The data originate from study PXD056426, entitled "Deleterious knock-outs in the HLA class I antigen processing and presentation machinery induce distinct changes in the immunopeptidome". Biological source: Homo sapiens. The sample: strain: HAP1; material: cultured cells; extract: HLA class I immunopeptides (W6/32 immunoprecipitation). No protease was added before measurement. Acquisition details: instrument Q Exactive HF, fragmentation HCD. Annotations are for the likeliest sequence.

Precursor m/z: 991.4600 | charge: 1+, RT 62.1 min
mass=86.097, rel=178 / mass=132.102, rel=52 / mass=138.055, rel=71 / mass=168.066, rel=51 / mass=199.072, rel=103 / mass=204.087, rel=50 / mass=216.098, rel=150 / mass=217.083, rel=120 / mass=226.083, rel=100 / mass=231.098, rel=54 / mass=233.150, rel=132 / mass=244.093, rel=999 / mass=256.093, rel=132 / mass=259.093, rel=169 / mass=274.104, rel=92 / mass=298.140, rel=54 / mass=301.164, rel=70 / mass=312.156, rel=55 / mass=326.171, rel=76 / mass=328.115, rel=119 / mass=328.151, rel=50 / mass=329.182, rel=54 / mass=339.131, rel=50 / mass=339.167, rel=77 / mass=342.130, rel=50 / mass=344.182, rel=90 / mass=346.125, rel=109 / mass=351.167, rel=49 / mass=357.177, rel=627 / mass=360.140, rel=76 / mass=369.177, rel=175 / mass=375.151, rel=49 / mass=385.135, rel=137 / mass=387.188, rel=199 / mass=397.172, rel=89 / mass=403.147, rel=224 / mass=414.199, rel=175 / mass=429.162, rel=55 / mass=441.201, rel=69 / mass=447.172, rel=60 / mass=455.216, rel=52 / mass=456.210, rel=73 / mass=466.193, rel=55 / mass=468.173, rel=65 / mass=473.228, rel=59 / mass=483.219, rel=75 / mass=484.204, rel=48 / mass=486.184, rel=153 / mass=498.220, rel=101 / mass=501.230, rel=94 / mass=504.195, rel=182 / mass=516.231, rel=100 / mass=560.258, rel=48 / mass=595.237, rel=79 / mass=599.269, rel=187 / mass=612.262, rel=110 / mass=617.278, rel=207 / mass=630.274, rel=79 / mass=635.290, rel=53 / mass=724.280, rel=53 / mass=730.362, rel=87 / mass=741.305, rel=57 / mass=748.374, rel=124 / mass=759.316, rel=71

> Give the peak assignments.
y1+ 132.102, y2+ 233.150, y6+ 635.290, y7+ 748.374, b2+ 244.093, b3+ 357.177, b4+ 414.199, b5+ 501.230, b6+ 630.274, b7+ 759.316, y3-H2O+ 344.182, y4-H2O+ 473.228, y5-H2O+ 560.258, y6-H2O+ 617.278, y7-H2O+ 730.362, b4-NH3+ 397.172, b5-H2O+ 483.219, b5-NH3+ 484.204, b6-H2O+ 612.262, b7-H2O+ 741.305, a2+ 216.098, a3+ 329.182, SE-H2O internal 199.072, SE internal 217.083, ET internal 231.098, GSE-H2O internal 256.093, EE internal 259.093, GSE internal 274.104, SEE-H2O internal 328.115, EET-H2O internal 342.130, SEE internal 346.125, EET internal 360.140, EIGS internal 387.188, GSEE internal 403.147, SEET internal 447.172, imm. L/I 86.097

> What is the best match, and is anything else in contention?
NEIGSEETL
Confidence: 0.99

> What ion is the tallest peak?
The peak at m/z 244.093 comes from b2+, that is, the first 2 residues (NE), charge 1+.

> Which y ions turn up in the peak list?
y1, y2, y6 and y7.

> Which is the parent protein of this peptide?
Alanyl-tRNA editing protein Aarsd1 (AARSD1, Q9BTE6), residues 331 to 339.

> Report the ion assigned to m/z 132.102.
m/z 132.102, ion y1+, the last residue (L), charge 1+.